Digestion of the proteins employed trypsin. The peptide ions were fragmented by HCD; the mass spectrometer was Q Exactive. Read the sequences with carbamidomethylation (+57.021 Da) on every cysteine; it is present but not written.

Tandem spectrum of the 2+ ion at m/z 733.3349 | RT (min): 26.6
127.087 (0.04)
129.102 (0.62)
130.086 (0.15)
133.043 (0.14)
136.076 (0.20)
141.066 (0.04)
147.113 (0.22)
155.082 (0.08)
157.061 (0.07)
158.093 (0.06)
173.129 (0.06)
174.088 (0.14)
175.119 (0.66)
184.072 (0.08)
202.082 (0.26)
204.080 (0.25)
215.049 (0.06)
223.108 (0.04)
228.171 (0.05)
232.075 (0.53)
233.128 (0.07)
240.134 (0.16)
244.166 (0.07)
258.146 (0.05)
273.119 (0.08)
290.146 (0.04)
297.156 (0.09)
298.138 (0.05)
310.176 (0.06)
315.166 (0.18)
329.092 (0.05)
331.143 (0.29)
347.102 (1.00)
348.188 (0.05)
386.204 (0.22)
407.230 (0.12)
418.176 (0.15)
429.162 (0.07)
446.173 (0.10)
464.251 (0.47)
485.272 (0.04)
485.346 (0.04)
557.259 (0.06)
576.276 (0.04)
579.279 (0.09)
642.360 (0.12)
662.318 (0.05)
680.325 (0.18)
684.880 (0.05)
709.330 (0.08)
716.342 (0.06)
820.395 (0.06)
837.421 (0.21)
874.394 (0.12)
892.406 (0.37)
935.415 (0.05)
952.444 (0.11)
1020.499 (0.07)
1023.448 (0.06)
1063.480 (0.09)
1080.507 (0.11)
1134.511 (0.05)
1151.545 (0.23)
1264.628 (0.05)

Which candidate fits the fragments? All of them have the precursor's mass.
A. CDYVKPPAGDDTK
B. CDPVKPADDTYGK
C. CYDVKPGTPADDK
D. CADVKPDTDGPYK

D fits best.

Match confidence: 0.99
What each peak is: 127.09: GP-CO internal, 129.10: y1-H2O, 130.09: y1-NH3, 133.04: a1, 136.08: immonium Y, 147.11: y1, 155.08: GP internal, 204.08: a2, 228.17: VK internal, 232.08: b2, 310.18: y2, 329.09: b3-H2O, 347.10: b3, 407.23: y3, 418.18: a4, 429.16: PDTD internal, 446.17: b4, 464.25: y4, 579.28: y5, 662.32: y6-H2O, 680.33: y6, 874.39: y8-H2O, 892.41: y8, 1020.50: y9
Another precursor seems to contribute: NSLAQDYRDQQK, charge 2, m/z 733.36; its peaks: 202.08: b2, 315.17: b3, 386.20: b4, 837.42: y6, 952.44: y7, 1063.48: b9, 1080.51: y8, 1151.55: y9, 1264.63: y10